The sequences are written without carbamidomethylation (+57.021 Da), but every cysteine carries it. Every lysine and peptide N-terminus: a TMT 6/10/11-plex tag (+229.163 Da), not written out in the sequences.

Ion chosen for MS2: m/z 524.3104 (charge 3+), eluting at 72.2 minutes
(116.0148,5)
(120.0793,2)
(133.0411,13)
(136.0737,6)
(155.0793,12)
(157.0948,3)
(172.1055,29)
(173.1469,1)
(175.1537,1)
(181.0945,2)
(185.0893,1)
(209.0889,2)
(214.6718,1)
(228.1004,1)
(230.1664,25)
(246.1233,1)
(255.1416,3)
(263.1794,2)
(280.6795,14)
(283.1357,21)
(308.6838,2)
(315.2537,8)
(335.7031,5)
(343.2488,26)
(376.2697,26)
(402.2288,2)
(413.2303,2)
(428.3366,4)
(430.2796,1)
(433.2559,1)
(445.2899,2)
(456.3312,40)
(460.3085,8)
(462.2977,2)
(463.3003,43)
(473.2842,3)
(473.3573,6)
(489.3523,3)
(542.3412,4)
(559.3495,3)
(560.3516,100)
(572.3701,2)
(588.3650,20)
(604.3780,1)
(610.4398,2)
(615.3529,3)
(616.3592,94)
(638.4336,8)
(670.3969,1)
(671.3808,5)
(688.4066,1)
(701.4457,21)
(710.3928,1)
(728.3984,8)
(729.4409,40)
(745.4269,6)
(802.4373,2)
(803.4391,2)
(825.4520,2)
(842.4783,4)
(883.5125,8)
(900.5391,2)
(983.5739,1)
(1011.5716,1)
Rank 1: LICLPGQPSK
Confidence: confident, 99%
PTMs: only the fixed ones
Theoretical neutral mass: 1569.9318 Da
Mass error: -14.3 ppm
Share of listed intensity explained: 84%
Backbone bonds with an ion: 9 of 9
Protein match: Protein PTHB1 (Bbs9, Q811G0)
Location: 532-541
Species: Mus musculus
Measured neutral mass: 1569.909 Da
Residues the ladder does not order: none
Assignments: 133.0411 = imm(C(cam)), 155.0793 = internal PG, 157.0948 = internal PS-CO, 185.0893 = internal PS, 230.1664 = cleaved tag, 280.6795 = y3²⁺, 283.1357 = internal PGQ, 315.2537 = a1, 335.7031 = y4-H2O²⁺, 343.2488 = b1, 376.2697 = y1, 413.2303 = y6-NH3²⁺, 428.3366 = a2, 445.2899 = y2-H2O, 456.3312 = b2, 463.3003 = y2, 542.3412 = y3-H2O, 560.3516 = y3, 588.3650 = a3, 616.3592 = b3, 670.3969 = y4-H2O, 671.3808 = y4-NH3, 688.4066 = y4, 701.4457 = a4, 728.3984 = y5-NH3, 729.4409 = b4, 745.4269 = y5, 825.4520 = y6-NH3, 842.4783 = y6, 883.5125 = b6, 983.5739 = a7, 1011.5716 = b7

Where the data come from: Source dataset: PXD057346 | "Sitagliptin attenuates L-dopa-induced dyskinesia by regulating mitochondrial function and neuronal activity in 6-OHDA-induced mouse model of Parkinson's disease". Species of origin: Mus musculus. The digest was prepared with trypsin. The measurements used Orbitrap Exploris 240 as the mass spectrometer and HCD for fragmentation.